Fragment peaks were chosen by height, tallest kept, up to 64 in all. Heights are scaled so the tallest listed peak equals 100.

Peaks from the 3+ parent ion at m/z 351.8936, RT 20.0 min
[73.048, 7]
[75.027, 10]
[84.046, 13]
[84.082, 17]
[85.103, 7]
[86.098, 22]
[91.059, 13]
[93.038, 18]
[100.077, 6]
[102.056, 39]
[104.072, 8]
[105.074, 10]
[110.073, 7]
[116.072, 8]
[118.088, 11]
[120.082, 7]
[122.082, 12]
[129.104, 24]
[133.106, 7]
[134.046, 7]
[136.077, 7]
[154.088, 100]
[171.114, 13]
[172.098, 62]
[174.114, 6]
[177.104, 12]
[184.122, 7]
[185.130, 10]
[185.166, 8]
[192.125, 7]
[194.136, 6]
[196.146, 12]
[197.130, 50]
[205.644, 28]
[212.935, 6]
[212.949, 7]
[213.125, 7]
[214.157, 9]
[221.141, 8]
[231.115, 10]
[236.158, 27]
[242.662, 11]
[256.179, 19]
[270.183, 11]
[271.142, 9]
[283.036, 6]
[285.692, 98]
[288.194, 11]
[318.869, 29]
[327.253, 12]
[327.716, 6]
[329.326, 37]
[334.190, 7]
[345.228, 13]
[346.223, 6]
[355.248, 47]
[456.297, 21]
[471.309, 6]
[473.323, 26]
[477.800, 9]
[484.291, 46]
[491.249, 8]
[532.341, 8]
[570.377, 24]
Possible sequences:
- RVVEPKRAV	99%
Formula: C46H84N16O12
Calculated mass: 1052.6455 Da
Share of listed intensity explained: 37%
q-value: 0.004
Precursor neutral mass: 1052.659 Da
Interpreted peaks: immonium E-18 84.046; immonium K-17 84.082; y1-18 100.077; immonium E 102.056; y1 118.088; b2-17^2 120.082; y2-18 171.114; b2 256.179; y5^2 285.692; a3 327.253; y3 345.228; b3 355.248; y4-17 456.297; y4 473.323; b4 484.291; y5 570.377

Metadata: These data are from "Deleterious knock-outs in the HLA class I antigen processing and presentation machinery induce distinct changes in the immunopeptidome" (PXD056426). The origin of the sample is Homo sapiens. Sample details: strain: HAP1; material: cultured cells; extract: HLA class I immunopeptides (W6/32 immunoprecipitation). Digestion enzyme: none used. MS2 spectra: HCD, acquired on Q Exactive HF.